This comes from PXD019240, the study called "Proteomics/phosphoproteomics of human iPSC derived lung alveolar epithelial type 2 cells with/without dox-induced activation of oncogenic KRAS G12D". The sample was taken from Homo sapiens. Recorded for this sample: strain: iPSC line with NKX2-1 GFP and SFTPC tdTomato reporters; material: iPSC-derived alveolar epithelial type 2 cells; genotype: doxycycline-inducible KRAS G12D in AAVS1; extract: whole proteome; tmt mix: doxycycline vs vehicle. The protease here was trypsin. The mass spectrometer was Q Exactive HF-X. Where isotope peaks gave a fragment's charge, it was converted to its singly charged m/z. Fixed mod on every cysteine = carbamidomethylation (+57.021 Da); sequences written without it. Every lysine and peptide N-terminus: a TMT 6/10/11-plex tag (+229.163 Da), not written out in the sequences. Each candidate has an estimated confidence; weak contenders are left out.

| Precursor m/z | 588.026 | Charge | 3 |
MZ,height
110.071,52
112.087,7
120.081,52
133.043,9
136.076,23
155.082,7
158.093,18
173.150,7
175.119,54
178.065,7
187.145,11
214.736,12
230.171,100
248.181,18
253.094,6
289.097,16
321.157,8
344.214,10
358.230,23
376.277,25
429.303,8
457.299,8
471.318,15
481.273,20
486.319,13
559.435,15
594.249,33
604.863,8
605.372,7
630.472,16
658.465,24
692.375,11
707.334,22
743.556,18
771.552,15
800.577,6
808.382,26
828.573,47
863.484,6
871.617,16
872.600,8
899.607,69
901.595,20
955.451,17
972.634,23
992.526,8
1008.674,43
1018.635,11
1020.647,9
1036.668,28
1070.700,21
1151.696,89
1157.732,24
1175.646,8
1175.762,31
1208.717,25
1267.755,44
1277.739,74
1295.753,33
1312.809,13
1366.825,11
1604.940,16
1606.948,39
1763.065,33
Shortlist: {"KAIEAVSPGLYR": "99%"}
Formula: C75[13C]8H138N18[15N]2O21
Explained intensity: 25%
Bond coverage: 7 of 11
Source protein: Copper-transporting ATPase 1 (ATP7A, Q04656)
Residues: 333-344
Organism: Homo sapiens
Precursor neutral mass: 1761.056 Da
Peak identities: {"y1": 175.119, "y6": 692.375, "y11": 1175.646, "b2": 658.465, "b3": 771.552, "b5^2": 486.319, "b6": 1070.700, "b7": 1157.732, "y1-17": 158.093, "y2-17": 321.157, "a1": 559.435, "a2": 630.472, "a3": 743.556, "R-17 immonium": 112.087, "Y immonium": 136.076, "cleaved tag": 230.171}